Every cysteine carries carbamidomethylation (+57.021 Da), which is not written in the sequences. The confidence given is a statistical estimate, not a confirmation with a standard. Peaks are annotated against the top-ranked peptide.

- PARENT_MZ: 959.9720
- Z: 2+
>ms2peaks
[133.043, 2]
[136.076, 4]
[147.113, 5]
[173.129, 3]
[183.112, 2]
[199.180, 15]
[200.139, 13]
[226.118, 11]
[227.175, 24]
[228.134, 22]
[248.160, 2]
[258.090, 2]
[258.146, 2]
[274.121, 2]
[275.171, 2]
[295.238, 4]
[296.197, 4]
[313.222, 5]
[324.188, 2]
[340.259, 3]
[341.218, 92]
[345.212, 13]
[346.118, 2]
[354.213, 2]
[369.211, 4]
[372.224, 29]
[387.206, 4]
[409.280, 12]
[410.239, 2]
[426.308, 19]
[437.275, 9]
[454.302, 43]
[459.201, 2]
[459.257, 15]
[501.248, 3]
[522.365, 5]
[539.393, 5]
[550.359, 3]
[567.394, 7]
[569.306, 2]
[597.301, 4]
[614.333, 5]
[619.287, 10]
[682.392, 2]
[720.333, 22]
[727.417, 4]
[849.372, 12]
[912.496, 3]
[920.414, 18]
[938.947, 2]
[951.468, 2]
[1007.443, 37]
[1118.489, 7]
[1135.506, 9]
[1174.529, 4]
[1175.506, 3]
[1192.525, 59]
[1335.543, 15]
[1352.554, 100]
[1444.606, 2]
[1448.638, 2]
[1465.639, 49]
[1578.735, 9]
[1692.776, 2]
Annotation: y1 +K = 147.113, y2 +Q = 275.171, y3 +P = 372.224, y4 +S = 459.257, y5 +C = 619.287, y6 +T = 720.333, y7 +E = 849.372, y8 +A = 920.414, y9 +S = 1007.443, y10 +Q = 1135.506, y11 +G = 1192.525, y12 +C = 1352.554, y13 +L = 1465.639, y14 +L = 1578.735, y15 +N = 1692.776, b2 +IL = 227.175, b3 +N = 341.218, b4 +L = 454.302, b6 +LC = 727.417, b8 +GQ = 912.496, y2-NH3 = 258.146, y3-H2O = 354.213, y11-NH3 = 1175.506, b3-NH3 = 324.188, b4-NH3 = 437.275, b5-NH3 = 550.359, a2 = 199.180, a3 = 313.222, a4 = 426.308, internal LN-CO = 200.139, internal PQ = 226.118, internal LN = 228.134, internal LC = 274.121, internal CGQ = 346.118, internal LLC = 387.206, internal LCGQ = 459.201, internal NLLC = 501.248, Imm-C(cam) = 133.043
Best match: ILNLLCGQSAETCSPQK - confident
Cleavages seen: 15 of 16; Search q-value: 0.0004; Organism: Nematostella vectensis; Measured neutral mass: 1917.929 Da

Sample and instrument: The sample derives from Nematostella vectensis. Cleaved with trypsin. Tandem mass spectra were obtained on Q Exactive. The software merged each recognised isotope cluster into one peak at charge 1.